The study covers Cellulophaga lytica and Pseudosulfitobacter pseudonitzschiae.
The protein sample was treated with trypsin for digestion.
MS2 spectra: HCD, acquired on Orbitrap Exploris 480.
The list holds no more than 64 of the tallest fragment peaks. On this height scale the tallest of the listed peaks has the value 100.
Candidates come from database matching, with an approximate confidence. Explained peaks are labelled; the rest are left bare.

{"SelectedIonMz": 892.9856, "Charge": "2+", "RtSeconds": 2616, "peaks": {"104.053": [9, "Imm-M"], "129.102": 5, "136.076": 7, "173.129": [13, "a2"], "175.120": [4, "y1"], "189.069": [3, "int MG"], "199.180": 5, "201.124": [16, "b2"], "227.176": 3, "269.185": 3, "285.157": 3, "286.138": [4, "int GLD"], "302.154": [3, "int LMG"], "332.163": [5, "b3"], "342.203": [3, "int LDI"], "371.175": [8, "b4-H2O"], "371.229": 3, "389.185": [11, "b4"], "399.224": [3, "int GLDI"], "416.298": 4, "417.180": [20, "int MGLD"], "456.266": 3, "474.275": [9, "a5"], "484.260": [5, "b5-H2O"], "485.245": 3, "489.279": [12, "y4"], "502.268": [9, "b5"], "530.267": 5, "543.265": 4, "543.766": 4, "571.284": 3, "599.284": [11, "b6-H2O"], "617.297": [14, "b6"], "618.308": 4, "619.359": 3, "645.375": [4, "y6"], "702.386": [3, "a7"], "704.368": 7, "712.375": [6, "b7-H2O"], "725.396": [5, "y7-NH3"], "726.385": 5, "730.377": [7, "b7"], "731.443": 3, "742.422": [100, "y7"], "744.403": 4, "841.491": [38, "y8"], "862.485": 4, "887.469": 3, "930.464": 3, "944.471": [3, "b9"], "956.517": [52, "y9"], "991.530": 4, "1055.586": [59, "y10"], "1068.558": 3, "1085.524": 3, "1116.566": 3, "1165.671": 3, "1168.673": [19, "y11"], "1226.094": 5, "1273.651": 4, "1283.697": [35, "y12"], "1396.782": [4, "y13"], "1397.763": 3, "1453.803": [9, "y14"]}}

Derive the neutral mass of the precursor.
The expression (m/z − 1.00728) × 2 evaluates to 1783.957 Da.

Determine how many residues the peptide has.
17 residues in total.

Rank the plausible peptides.
1. SLMGLDIVDVPGVTVNR, 99%

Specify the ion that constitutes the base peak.
mz=742.422; ion=y7; description=the last 7 residues (PGVTVNR), charge 1+

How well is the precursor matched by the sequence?
The calculated m/z comes out at 892.9824, for an error of +3.6 ppm.

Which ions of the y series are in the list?
y1, y4, y6, y7, y8, y9, y10, y11, y12, y13 and y14.